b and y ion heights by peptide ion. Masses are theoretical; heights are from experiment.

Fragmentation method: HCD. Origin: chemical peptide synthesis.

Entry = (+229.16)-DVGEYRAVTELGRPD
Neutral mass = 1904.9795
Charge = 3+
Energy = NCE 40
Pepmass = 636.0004
957.500 ... 23 "y9"
886.463 ... 15 "y8"
793.393 ... 11 "b5"
787.394 ... 38 "y7"
781.402 ... 36 "y14^2+"
760.401 ... 17 "b12^2+"
731.891 ... 11 "b11^2+"
686.347 ... 13 "y6"
675.349 ... 47 "b10^2+"
638.836 ... 60 "y11^2+"
610.827 ... 9 "b9^2+"
560.303 ... 6 "b8^2+"
557.304 ... 42 "y5"
510.769 ... 6 "b7^2+"
501.287 ... 28 "b3"
475.251 ... 25 "b6^2+"
444.220 ... 9 "y4"
387.199 ... 4 "y3"
345.197 ... 43 "b1"
231.098 ... 100 "y2"

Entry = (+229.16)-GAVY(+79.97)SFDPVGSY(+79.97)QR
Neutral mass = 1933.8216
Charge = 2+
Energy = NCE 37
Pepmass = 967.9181
1245.575 ... 4 "b9"
1235.509 ... 2 "y10"
1049.454 ... 56 "b7"
1001.409 ... 2 "y8"
934.427 ... 5 "b6"
886.382 ... 100 "y7"
789.329 ... 2 "y6"
787.359 ... 8 "b5"
700.327 ... 9 "b4"
690.261 ... 16 "y5"
633.239 ... 4 "y4"
546.207 ... 4 "y3"
457.297 ... 22 "b3"
358.229 ... 29 "b2"
303.178 ... 4 "y2"
287.192 ... 15 "b1"
175.119 ... 18 "y1"

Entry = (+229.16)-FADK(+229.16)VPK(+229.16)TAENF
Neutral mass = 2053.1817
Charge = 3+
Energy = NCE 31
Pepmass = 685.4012
1134.636 ... 3 "y8"
1035.567 ... 33 "y7"
1019.629 ... 8 "b5"
945.059 ... 2 "b11^2+"
920.561 ... 2 "b4"
888.037 ... 7 "b10^2+"
839.482 ... 19 "y11^2+"
823.516 ... 3 "b9^2+"
803.964 ... 8 "y10^2+"
787.997 ... 2 "b8^2+"
746.450 ... 84 "y9^2+"
737.473 ... 8 "b7^2+"
581.257 ... 2 "y5"
563.303 ... 84 "b3"
558.845 ... 3 "b6^2+"
518.287 ... 6 "y7^2+"
510.318 ... 100 "b5^2+"
460.784 ... 36 "b4^2+"
448.276 ... 9 "b2"
377.239 ... 19 "b1"
280.129 ... 8 "y2"
166.086 ... 6 "y1"

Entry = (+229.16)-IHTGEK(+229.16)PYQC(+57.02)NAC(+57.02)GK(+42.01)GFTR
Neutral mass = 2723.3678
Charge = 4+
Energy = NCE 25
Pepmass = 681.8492
1340.583 ... 2 "y11"
1212.525 ... 7 "y10"
1052.494 ... 11 "y9"
1038.014 ... 6 "b14^2+"
1009.503 ... 2 "b13^2+"
979.482 ... 3 "y14^2+"
938.451 ... 23 "y8"
929.488 ... 18 "b12^2+"
893.969 ... 14 "b11^2+"
867.414 ... 67 "y7"
836.948 ... 8 "b10^2+"
800.853 ... 7 "y13^2+"
768.054 ... 3 "b16^3+"
767.425 ... 2 "b5"
756.932 ... 32 "b9^2+"
749.047 ... 7 "b15^3+"
707.383 ... 77 "y6"
692.903 ... 24 "b8^2+"
692.345 ... 3 "b14^3+"
673.338 ... 37 "b13^3+"
653.324 ... 3 "y14^3+"
650.362 ... 16 "y5"
619.994 ... 100 "b12^3+"
606.766 ... 6 "y10^2+"
596.315 ... 77 "b11^3+"
562.845 ... 81 "b6^2+"
558.301 ... 25 "b10^3+"
504.957 ... 40 "b9^3+"
480.313 ... 5 "b2"
480.257 ... 41 "y4"
469.729 ... 9 "y8^2+"
462.271 ... 18 "b8^3+"
434.211 ... 18 "y7^2+"
423.235 ... 5 "y3"
407.917 ... 3 "b7^3+"
384.216 ... 5 "b5^2+"
375.566 ... 15 "b6^3+"
354.195 ... 6 "y6^2+"
343.254 ... 3 "b1"
325.685 ... 3 "y5^2+"
319.695 ... 2 "b4^2+"
291.184 ... 3 "b3^2+"
276.167 ... 9 "y2"
240.660 ... 3 "b2^2+"
175.119 ... 5 "y1"

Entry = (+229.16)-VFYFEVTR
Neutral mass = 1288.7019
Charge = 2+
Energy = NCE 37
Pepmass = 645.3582
1115.597 ... 17 "b7"
1014.550 ... 20 "b6"
961.478 ... 74 "y7"
915.481 ... 100 "b5"
814.409 ... 24 "y6"
786.439 ... 49 "b4"
651.346 ... 13 "y5"
639.370 ... 66 "b3"
504.278 ... 7 "y4"
476.307 ... 37 "b2"
375.235 ... 32 "y3"
329.239 ... 50 "b1"
276.167 ... 13 "y2"
175.119 ... 67 "y1"

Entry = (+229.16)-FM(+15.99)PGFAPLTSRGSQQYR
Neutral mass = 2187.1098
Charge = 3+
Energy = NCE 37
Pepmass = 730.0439
1292.671 ... 2 "y11"
993.507 ... 2 "b7"
925.975 ... 5 "b15^2+"
906.446 ... 5 "y16^2+"
896.454 ... 15 "b6"
861.945 ... 5 "b14^2+"
832.929 ... 100 "y15^2+"
825.417 ... 17 "b5"
784.402 ... 10 "y14^2+"
755.892 ... 5 "y13^2+"
738.353 ... 41 "y6"
682.357 ... 15 "y12^2+"
681.331 ... 10 "y5"
678.348 ... 22 "b4"
646.839 ... 27 "y11^2+"
594.299 ... 7 "y4"
541.771 ... 5 "y9^2+"
524.274 ... 41 "b2"
491.247 ... 15 "y8^2+"
466.241 ... 7 "y3"
447.731 ... 10 "y7^2+"
377.239 ... 78 "b1"
338.182 ... 10 "y2"
175.119 ... 71 "y1"

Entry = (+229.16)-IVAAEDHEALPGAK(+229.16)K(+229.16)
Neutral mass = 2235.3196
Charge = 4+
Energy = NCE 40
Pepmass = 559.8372
958.645 ... 8 "y5"
861.592 ... 2 "y4"
828.466 ... 49 "b6"
733.534 ... 1 "y2"
713.440 ... 10 "b5"
636.408 ... 11 "y8^2+"
584.397 ... 14 "b4"
583.306 ... 11 "b9^2+"
571.887 ... 19 "y7^2+"
547.788 ... 29 "b8^2+"
536.368 ... 14 "y6^2+"
513.360 ... 15 "b3"
483.266 ... 26 "b7^2+"
479.826 ... 100 "y5^2+"
442.323 ... 11 "b2"
431.300 ... 8 "y4^2+"
402.789 ... 2 "y3^2+"
376.276 ... 6 "y1"
367.270 ... 1 "y2^2+"
343.254 ... 11 "b1"

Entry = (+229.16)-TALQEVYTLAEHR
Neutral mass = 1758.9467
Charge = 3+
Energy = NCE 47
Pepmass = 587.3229
1117.564 ... 2 "y9"
988.521 ... 3 "y8"
889.453 ... 18 "y7"
871.509 ... 8 "b6"
772.440 ... 62 "b5"
726.389 ... 23 "y6"
643.398 ... 71 "b4"
625.342 ... 17 "y5"
515.339 ... 98 "b3"
512.258 ... 24 "y4"
441.220 ... 7 "y3"
402.255 ... 100 "b2"
331.218 ... 26 "b1"
313.174 ... 5 "y5^2+"
312.178 ... 45 "y2"
175.119 ... 43 "y1"

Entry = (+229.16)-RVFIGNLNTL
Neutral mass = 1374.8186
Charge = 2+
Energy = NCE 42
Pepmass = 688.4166
1143.684 ... 10 "b8"
1029.641 ... 6 "b7"
916.557 ... 65 "b6"
802.514 ... 14 "b5"
745.492 ... 5 "b4"
632.408 ... 11 "b3"
622.869 ... 3 "b9^2+"
572.345 ... 41 "b8^2+"
515.324 ... 26 "b7^2+"
485.340 ... 4 "b2"
458.782 ... 100 "b6^2+"
401.760 ... 17 "b5^2+"
386.271 ... 17 "b1"
233.150 ... 19 "y2"
132.102 ... 10 "y1"

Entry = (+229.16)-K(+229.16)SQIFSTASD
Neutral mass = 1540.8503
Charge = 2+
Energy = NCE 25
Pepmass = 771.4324
1149.703 ... 4 "b6"
1062.671 ... 7 "b5"
915.603 ... 10 "b4"
802.519 ... 7 "b3"
704.914 ... 78 "b9^2+"
661.398 ... 100 "b8^2+"
627.262 ... 6 "y6"
625.879 ... 56 "b7^2+"
587.428 ... 7 "b1"
575.355 ... 25 "b6^2+"
531.839 ... 29 "b5^2+"
480.194 ... 5 "y5"
393.162 ... 2 "y4"
292.114 ... 4 "y3"
221.077 ... 7 "y2"